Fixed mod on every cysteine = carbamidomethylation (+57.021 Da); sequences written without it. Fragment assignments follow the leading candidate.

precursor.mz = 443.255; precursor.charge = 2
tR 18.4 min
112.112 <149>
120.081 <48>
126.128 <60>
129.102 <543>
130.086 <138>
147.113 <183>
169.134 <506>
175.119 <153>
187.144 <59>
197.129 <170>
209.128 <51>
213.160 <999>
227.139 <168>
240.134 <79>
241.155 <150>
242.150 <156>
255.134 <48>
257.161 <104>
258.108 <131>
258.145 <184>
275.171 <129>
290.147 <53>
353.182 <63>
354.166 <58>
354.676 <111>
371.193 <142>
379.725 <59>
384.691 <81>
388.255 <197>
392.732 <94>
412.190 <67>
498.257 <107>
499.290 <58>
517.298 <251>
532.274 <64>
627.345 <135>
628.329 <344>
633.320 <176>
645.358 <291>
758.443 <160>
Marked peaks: {"y1": 147.11, "y2": 275.17, "y3": 388.26, "y4": 517.30, "y5": 645.36, "y6": 758.44, "y6^2+": 379.73, "b2": 241.16, "b4": 498.26, "y1-H2O": 129.10, "y1-NH3": 130.09, "y2-H2O": 257.16, "y2-NH3": 258.15, "y4-H2O": 499.29, "y5-H2O": 627.35, "y5-NH3": 628.33, "a2": 213.16, "int. LQ": 242.15, "int. QE": 258.11, "int. LQE-H2O": 353.18, "int. LQE": 371.19}
Leading candidate: (+26.02)-TLQELQK (prob. 0.85)
Matched intensity: 67% | Bonds covered: 6 of 6 | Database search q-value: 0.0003 | Observed mass: 884.495 Da | Order not shown by the fragments: none

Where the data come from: The proteins had been digested by trypsin. Note that the instrument was Q Exactive.